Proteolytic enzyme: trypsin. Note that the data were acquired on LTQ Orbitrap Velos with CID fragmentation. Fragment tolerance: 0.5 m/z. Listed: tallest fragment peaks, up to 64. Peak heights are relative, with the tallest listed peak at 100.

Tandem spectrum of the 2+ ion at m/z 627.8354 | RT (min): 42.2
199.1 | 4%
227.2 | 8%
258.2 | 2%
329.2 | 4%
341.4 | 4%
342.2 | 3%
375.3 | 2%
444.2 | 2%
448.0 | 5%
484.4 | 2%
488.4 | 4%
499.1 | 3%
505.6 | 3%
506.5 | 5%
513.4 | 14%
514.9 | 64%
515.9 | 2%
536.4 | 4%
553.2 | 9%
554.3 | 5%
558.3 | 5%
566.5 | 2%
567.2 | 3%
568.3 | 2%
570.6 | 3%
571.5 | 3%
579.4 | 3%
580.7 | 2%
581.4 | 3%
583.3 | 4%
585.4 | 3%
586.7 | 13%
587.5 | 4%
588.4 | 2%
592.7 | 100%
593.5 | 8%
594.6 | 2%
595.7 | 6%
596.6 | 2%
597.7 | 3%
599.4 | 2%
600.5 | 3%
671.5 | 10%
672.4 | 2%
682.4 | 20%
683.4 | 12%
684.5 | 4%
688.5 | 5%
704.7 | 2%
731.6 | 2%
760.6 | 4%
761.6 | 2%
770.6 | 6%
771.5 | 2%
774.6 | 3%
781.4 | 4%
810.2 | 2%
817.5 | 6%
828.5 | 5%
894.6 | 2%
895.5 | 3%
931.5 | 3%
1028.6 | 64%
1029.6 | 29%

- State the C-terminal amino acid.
  It is lysine (K).

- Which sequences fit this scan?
  PEPNETVLVEK, 0.99

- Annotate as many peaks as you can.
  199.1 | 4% a2
227.2 | 8% b2
258.2 | 2% y2-18
329.2 | 4% n/a
341.4 | 4% n/a
342.2 | 3% n/a
375.3 | 2% y3
444.2 | 2% n/a
448.0 | 5% n/a
484.4 | 2% n/a
488.4 | 4% y4
499.1 | 3% n/a
505.6 | 3% n/a
506.5 | 5% n/a
513.4 | 14% n/a
514.9 | 64% y9^2
515.9 | 2% n/a
536.4 | 4% n/a
553.2 | 9% n/a
554.3 | 5% n/a
558.3 | 5% n/a
566.5 | 2% n/a
567.2 | 3% b5
568.3 | 2% n/a
570.6 | 3% n/a
571.5 | 3% n/a
579.4 | 3% n/a
580.7 | 2% n/a
581.4 | 3% n/a
583.3 | 4% n/a
585.4 | 3% n/a
586.7 | 13% n/a
587.5 | 4% n/a
588.4 | 2% n/a
592.7 | 100% n/a
593.5 | 8% n/a
594.6 | 2% n/a
595.7 | 6% n/a
596.6 | 2% n/a
597.7 | 3% n/a
599.4 | 2% n/a
600.5 | 3% n/a
671.5 | 10% y6-17
672.4 | 2% y6-17 M+1
682.4 | 20% n/a
683.4 | 12% n/a
684.5 | 4% n/a
688.5 | 5% y6
704.7 | 2% n/a
731.6 | 2% n/a
760.6 | 4% n/a
761.6 | 2% n/a
770.6 | 6% n/a
771.5 | 2% n/a
774.6 | 3% n/a
781.4 | 4% n/a
810.2 | 2% n/a
817.5 | 6% y7
828.5 | 5% n/a
894.6 | 2% n/a
895.5 | 3% n/a
931.5 | 3% y8
1028.6 | 64% y9
1029.6 | 29% y9 M+1

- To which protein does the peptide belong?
  (thale cress) hypothetical protein (AT9943_LOCUS7539, A0A7G2EAQ3), residues 140 to 150; it is shared, with other genes numbering 1.

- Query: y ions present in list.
  y3, y4, y6, y7, y8 and y9.